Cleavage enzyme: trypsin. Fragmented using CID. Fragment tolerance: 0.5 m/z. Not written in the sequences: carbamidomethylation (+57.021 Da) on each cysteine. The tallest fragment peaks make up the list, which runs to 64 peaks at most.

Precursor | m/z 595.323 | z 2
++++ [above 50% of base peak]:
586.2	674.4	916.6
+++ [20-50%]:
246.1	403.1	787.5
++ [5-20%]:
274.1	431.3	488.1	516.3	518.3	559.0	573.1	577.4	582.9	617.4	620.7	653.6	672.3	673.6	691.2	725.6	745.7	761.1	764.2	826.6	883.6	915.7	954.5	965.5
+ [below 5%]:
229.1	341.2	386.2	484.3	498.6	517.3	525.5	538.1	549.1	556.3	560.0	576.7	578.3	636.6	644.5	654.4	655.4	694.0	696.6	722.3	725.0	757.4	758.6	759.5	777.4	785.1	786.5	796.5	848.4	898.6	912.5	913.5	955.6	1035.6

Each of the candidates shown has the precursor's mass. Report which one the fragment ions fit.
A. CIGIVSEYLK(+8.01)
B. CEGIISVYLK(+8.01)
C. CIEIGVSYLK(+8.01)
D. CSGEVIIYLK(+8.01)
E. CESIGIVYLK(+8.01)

Option C: CIEIGVSYLK(+8.01). Matched b and y ions: 6 for A, 5 for B, 13 for C, 3 for D and 3 for E.

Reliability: 99%
Marked peaks: 246.1 a2, 274.1 b2, 403.1 b3, 431.3 y3, 516.3 b4, 517.3 b4 M+1, 518.3 y4, 586.2 precursor-H2O²⁺, 617.4 y5, 672.3 b6, 674.4 y6, 759.5 b7, 787.5 y7, 916.6 y8, 1035.6 b9